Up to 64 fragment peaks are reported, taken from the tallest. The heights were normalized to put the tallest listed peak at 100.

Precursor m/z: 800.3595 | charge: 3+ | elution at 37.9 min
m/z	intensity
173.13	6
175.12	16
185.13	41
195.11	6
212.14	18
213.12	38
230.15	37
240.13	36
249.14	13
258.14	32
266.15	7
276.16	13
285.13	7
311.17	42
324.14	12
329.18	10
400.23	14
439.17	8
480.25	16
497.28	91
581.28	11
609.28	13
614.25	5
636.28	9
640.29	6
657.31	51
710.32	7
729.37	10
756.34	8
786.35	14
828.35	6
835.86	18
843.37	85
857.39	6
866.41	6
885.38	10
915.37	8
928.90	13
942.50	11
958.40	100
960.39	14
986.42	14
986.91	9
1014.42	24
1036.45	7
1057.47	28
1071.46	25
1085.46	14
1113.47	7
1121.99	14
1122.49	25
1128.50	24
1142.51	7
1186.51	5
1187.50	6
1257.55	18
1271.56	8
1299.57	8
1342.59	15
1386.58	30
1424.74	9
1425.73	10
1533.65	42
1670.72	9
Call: (+57.02)-VTAVDWHFEEAVDGEC(+57.02)PPQR (moderate, 75%)
Labelled peaks: y8 (958.40) | y4 (497.28) | y7 (843.37) | y5 (657.31) | y13 (1533.65) | b3-H2O (311.17) | a2 (230.15) | b2-H2O (240.13) | b2 (258.14) | y12 (1386.58) | y9 (1057.47) | y19++ isotope (1122.49) | y18++ (1071.46) | y10 (1128.50) | y11 (1257.55) | y14++ (835.86) | y4-NH3 (480.25) | y1 (175.12) | b11 (1342.59) | y3 (400.23) | y6 (786.35) | y19++ (1121.99) | y15++ (928.90) | y4++ (249.14) | internal WH (324.14) | y14 (1670.72) | b10++ (636.28) | b10 (1271.56) | internal DWH (439.17) | y19-NH3++ (1113.47) | internal HF (285.13) | b7 (866.41) | internal PP (195.11) | y5-NH3 (640.29)

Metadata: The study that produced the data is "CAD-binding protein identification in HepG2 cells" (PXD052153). Biological source: Homo sapiens. Experimental condition: strain: HepG2; material: cell lysate; genotype: stable expression of FLAG-tagged CAD; treatment: pull-down with bait FLAG-CAD; extract: anti-FLAG M2 affinity purification, on-bead tryptic digest. The proteins underwent trypsin digestion. Instrument: Q Exactive, HCD.